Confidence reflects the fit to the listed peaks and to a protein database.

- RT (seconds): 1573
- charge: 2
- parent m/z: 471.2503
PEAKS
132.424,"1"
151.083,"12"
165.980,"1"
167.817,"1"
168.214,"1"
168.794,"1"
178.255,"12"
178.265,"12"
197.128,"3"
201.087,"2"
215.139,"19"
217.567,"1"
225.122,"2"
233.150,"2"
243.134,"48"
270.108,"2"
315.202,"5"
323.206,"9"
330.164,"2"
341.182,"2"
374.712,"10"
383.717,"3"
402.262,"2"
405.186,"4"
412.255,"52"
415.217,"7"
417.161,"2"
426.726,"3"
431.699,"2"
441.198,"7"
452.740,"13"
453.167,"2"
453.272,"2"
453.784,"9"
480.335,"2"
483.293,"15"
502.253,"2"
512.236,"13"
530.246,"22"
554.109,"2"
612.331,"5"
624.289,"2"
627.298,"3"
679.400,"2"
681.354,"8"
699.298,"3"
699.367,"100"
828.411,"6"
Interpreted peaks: y3 +PKA at 315.202, y4 +P at 412.255, y5 +A at 483.293, y6 +E at 612.331, y7 +S at 699.367, y8 +E at 828.411, b2 +IE at 243.134, b3 +S at 330.164, b5 +EA at 530.246, b6 +P at 627.298, b8^2 +PK at 426.726, y7-H2O at 681.354, y7-H2O^2 at 341.182, b2-H2O at 225.122, b4-H2O at 441.198, b5-H2O at 512.236, a2 at 215.139, a5 at 502.253, int EA at 201.087, int PPK at 323.206, int ESEA at 417.161
Possible peptides:
- IESEAPPKA	very strong, 99%
Calculated monoisotopic mass: 940.4866 Da
Precursor error: -0.5 ppm
Share of listed intensity explained: 75%
Bond coverage: 7 of 8
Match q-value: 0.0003
Protein match: Protein ARK2N (ARK2N, Q96B23)
Order not fixed by the main ion series: P7-K8

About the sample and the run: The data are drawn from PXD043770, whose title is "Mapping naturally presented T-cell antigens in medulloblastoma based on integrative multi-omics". In terms of species, the sample is from Homo sapiens. Sample details: material: brain tumor tissue; clinical group: medulloblastoma; extract: HLA class I immunoprecipitation (W6/32). Was there a digestion step? No, the peptides were measured without protease treatment. Spectra were acquired by CID fragmentation; the instrument was Orbitrap Fusion Lumos.